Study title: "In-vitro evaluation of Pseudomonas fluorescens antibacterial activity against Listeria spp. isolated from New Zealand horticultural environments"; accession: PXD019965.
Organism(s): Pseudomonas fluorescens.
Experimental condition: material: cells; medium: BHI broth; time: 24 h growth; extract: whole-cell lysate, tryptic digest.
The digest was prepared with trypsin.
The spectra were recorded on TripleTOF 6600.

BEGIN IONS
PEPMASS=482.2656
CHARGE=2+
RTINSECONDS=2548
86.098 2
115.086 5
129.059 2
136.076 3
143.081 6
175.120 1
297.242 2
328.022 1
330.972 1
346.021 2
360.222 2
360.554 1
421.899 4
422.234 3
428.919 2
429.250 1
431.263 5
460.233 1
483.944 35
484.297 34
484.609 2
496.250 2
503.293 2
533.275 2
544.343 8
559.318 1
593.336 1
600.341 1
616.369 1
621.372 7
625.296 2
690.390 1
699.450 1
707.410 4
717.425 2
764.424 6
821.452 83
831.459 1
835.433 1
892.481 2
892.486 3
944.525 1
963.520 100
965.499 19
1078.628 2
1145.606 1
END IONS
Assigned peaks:
963.520  parent
821.452  y9
544.343  y6
143.081  b2
764.424  y8
431.263  y5
115.086  a2
707.410  y7
892.486  y10
136.076  Imm-Y
86.098  Imm-L/I
533.275  b6
690.390  y7-NH3
Putative peptide: AAGGYLGAGVK
Chance of being right: 0.99
Matched intensity: 61%
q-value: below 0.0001
Measured neutral mass: 962.517 Da